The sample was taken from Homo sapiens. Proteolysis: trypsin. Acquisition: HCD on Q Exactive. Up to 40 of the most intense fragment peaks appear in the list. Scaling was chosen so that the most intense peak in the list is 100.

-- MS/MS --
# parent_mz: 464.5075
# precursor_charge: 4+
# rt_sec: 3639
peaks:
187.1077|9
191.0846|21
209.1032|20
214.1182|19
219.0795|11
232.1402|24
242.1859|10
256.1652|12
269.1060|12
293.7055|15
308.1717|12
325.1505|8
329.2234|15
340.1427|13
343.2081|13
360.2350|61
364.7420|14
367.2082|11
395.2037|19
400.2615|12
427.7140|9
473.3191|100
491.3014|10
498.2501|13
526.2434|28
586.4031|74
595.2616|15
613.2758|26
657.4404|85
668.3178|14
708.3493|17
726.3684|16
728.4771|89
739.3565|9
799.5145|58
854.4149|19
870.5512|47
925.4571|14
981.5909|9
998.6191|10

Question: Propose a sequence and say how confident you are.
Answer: MSVAHMSLQAAAALLKGR 0.99

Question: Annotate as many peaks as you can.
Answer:
187.1077: internal SV
191.0846: a2
209.1032: internal AH
214.1182: internal AAA
219.0795: b2
232.1402: y2
242.1859: internal LK
256.1652: internal AAL
269.1060: internal HM
293.7055: y5++
308.1717: internal VAH
329.2234: y6++
340.1427: internal AHM
343.2081: y3-NH3
360.2350: y3
364.7420: y7++
395.2037: internal SVAH
400.2615: y8++
473.3191: y4
498.2501: a5
526.2434: b5
586.4031: y5
657.4404: y6
728.4771: y7
799.5145: y8
870.5512: y9
981.5909: y10-NH3
998.6191: y10

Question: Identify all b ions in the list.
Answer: b2 and b5.

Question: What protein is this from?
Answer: Inactive rhomboid protein 2 (RHBDF2, Q6PJF5), residues 238 to 255.

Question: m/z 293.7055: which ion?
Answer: The peak at m/z 293.7055 comes from y5++, that is, the last 5 residues (LLKGR), charge 2+.

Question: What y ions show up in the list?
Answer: y2, y3, y4, y5, y6, y7, y8, y9 and y10.